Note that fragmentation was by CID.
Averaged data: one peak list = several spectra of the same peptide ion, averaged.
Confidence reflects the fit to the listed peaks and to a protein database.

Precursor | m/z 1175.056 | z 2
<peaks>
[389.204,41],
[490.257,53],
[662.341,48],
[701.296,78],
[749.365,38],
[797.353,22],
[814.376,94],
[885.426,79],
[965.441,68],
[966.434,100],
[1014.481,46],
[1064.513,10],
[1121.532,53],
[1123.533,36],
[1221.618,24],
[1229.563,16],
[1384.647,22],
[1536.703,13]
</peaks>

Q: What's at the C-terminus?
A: Lysine, written K.

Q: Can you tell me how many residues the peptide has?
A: 23 residues long.

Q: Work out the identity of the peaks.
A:
m/z 389.204: y4
m/z 490.257: y5
m/z 662.341: y7
m/z 749.365: y8
m/z 965.441: y10
m/z 1064.513: y11
m/z 1121.532: y12
m/z 701.296: b6
m/z 814.376: b7
m/z 885.426: b8
m/z 1014.481: b9
m/z 1384.647: b13
m/z 797.353: b7-NH3

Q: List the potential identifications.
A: SEDQQILAEDVGVESSATTGANK
Match probability: 0.99

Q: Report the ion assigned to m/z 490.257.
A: The identity of the m/z 490.257 peak is y5: the last 5 residues (TGANK), charge 1+.

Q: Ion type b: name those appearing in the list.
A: b6, b7, b8, b9 and b13.

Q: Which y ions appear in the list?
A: y4, y5, y7, y8, y10, y11 and y12.